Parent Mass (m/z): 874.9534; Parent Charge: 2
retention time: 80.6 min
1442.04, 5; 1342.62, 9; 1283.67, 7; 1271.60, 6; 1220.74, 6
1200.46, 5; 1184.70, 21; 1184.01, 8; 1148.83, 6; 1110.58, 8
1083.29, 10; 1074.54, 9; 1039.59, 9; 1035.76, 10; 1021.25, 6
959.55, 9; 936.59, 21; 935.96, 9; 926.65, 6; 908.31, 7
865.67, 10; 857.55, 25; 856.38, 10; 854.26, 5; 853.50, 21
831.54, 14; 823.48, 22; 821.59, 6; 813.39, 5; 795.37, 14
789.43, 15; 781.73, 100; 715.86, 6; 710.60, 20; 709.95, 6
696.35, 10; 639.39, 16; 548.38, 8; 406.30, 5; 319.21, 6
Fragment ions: 639.39 [y5], 710.60 [y6 +A], 823.48 [y7 +L], 936.59 [y8 +L], 1035.76 [y9 +V], 1148.83 [y10 +L], 813.39 [b7], 926.65 [b8 +L], 1039.59 [b9 +L], 1110.58 [b10 +A], 696.35 [b6-H2O], 795.37 [b7-H2O]
Sequence: EQDDLLVLLADQDQK[+6.0201] (0.90)
Mods: a heavy SILAC label on K15 | Share of listed intensity explained: 29% | Protein: General vesicular transport factor p115 (Uso1, Q9Z1Z0) | Protein's organism: Mus musculus

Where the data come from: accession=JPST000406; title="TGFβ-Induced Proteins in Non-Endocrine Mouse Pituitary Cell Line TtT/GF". Sample source (organism): Mus musculus. Recorded for this sample: strain: TtT/GF; material: cultured cells; silac mix: vehicle (light) and TGFβ (heavy); fraction: fraction 1. Proteins were subjected to digestion with trypsin. Acquired on LTQ Orbitrap. MS2 resolution: low (0.5 m/z tolerance).